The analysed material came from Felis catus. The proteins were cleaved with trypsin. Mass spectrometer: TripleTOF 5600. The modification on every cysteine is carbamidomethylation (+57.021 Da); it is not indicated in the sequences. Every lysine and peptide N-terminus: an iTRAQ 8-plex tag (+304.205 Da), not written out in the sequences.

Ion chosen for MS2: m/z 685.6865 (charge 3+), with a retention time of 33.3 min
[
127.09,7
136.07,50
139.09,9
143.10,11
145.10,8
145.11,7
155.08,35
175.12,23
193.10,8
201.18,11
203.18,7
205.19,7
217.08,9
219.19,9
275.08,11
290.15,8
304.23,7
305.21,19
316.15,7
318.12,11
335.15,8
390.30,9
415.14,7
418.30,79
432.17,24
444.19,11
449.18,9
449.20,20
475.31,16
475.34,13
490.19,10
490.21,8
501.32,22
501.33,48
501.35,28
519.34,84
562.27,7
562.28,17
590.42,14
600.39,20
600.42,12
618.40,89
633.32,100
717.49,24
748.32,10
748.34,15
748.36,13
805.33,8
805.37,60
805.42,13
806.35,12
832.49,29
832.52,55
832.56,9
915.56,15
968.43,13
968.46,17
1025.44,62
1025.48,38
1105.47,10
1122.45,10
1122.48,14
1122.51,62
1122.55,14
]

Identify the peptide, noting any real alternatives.
LTVVDTPGYGDAINCR
Assignment confidence: 99%
Other candidates: -

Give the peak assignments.
y1 +R = 175.12 | y2 +C = 335.15 | y4 +IN = 562.28 | y5 +A = 633.32 | y6 +D = 748.34 | y7 +G = 805.37 | y8 +Y = 968.43 | y9 +G = 1025.44 | y10 +P = 1122.51 | b1 +L = 418.30 | b2 +T = 519.34 | b3 +V = 618.40 | b4 +V = 717.49 | b5 +D = 832.52 | y2-NH3 = 318.12 | y3-NH3 = 432.17 | y10-NH3 = 1105.47 | b2-H2O = 501.33 | b3-H2O = 600.39 | b6-H2O = 915.56 | a1 = 390.30 | a3 = 590.42 | PG-CO internal = 127.09 | PG internal = 155.08 | DT internal = 217.08 | NC internal = 275.08 | immonium Y = 136.07

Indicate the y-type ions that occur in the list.
y1, y2, y4, y5, y6, y7, y8, y9 and y10.

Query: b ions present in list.
b1, b2, b3, b4 and b5.